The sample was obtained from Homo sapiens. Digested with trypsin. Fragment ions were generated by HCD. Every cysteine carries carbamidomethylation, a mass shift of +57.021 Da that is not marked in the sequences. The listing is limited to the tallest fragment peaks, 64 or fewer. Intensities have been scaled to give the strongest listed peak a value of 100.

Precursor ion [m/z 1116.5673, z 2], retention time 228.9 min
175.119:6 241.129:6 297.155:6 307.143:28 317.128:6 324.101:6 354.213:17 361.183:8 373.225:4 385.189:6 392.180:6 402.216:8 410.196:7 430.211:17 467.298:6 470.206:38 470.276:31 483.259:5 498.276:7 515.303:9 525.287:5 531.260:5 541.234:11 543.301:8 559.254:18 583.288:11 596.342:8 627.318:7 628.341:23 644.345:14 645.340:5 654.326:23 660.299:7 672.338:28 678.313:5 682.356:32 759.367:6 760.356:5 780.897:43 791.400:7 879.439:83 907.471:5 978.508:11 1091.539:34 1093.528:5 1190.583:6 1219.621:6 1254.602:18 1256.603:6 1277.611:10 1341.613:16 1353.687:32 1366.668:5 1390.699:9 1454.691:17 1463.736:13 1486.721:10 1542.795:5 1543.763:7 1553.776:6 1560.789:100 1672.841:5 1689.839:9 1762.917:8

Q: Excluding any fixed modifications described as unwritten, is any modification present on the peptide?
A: No reportable modification.

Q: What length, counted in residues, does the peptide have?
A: Number of residues: 20.

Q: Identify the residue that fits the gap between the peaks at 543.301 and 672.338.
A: They sit 129.037 apart, and that matches glutamate (E) (residue mass 129.043).

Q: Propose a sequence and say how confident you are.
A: LGAGMLEPPFKPDPQAIYCK [confident]

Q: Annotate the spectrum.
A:
* 307.143 = y2
* 470.206 = y3
* 583.288 = y4
* 654.326 = y5
* 879.439 = y7
* 1219.621 = y10
* 1366.668 = y11
* 1463.736 = y12
* 1560.789 = y13
* 780.897 = y13²⁺
* 1689.839 = y14
* 430.211 = b5
* 543.301 = b6
* 672.338 = b7
* 1353.687 = b13
* 1762.917 = b17
* 1543.763 = y13-NH3
* 525.287 = b6-H2O
* 402.216 = a5
* 515.303 = a6
* 644.345 = a7
* 297.155 = internal PQA
* 317.128 = internal GAGM
* 324.101 = internal YC
* 373.225 = internal PFK
* 470.276 = internal PPFK
* 682.356 = internal PPFKPD

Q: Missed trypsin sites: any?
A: No.